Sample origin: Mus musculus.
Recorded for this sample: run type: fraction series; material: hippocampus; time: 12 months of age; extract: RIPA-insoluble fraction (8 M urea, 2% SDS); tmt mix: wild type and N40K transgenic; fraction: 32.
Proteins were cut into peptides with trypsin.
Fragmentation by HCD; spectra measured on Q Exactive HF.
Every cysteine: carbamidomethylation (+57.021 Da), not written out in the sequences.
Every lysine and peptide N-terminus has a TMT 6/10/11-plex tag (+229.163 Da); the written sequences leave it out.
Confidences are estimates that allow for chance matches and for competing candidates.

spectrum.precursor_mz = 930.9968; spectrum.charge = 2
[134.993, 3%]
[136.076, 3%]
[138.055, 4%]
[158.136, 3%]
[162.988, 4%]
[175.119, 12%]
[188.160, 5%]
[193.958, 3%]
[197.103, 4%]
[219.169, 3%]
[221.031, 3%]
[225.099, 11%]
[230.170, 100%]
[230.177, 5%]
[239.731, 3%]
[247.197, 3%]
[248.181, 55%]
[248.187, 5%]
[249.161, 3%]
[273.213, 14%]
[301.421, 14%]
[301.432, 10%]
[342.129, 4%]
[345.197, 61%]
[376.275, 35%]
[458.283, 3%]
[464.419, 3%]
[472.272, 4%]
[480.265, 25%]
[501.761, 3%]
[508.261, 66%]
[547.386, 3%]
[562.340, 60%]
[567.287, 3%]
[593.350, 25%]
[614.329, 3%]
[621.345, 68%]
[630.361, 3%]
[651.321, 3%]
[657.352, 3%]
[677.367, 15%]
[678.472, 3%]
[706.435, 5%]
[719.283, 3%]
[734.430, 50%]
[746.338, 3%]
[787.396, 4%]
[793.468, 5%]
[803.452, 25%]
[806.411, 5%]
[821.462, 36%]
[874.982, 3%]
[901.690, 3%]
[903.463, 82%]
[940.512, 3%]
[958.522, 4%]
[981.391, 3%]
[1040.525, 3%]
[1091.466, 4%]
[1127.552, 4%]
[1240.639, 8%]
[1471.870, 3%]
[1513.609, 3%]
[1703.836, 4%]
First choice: DYILSHPEDGEK (prob. 99%)
Modifications: only the fixed ones; Formula: C77[13C]8H131N17[15N]2O27; Monoisotopic mass: 1859.9671 Da; Error: +6.4 ppm; Explained intensity: 77%; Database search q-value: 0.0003; Species: Mus musculus
Peak annotations:
136.08 imm Y
197.10 int(SH-CO)
225.10 int(SH)
230.17 tag ion
342.13 int(PED)
345.20 b1
376.28 y1
480.27 a2
508.26 b2
562.34 y3
593.35 a3
621.35 b3
677.37 y4
706.44 a4
734.43 b4
793.47 a5
803.45 b5-H2O
806.41 y5
821.46 b5
903.46 y6
940.51 b6-H2O
958.52 b6
1040.53 y7
1127.55 y8
1240.64 y9